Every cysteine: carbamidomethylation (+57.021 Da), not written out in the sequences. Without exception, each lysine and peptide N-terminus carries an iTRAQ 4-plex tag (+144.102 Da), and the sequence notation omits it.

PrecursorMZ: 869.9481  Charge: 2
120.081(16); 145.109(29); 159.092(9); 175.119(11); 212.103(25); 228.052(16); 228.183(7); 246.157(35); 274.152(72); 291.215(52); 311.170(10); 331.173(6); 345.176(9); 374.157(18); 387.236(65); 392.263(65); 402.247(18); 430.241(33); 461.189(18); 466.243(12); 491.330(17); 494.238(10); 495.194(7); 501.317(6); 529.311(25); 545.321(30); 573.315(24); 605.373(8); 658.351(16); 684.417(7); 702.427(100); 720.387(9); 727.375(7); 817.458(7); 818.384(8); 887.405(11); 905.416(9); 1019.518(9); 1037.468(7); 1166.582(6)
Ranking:
  ELWFSDDPNVTK, probability 99%
Mods: only the fixed ones
Molecular formula: C74[13C]6H119N17[15N]2O24
Mass error: -0.1 ppm
Explained intensity: 71%
Bond coverage: 10 of 11
Observed mass: 1737.882 Da
Order taken from the database: S5-D6
Marked peaks:
- 291.215: y1
- 392.263: y2
- 491.330: y3
- 605.373: y4
- 702.427: y5
- 817.458: y6
- 1019.518: y8
- 1166.582: y9
- 274.152: b1
- 387.236: b2
- 573.315: b3
- 720.387: b4
- 1037.468: b7
- 684.417: y5-18
- 246.157: a1
- 545.321: a3
- 212.103: int PN
- 311.170: int PNV
- 120.081: imm. F
- 159.092: imm. W
- 145.109: cleaved tag

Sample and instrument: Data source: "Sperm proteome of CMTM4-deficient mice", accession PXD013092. Sample organism: Mus musculus. Sample conditions: material: sperm; itraq mix: Cmtm4 knockout and wild type. Digestion protease: trypsin. Instrument of acquisition: Q Exactive.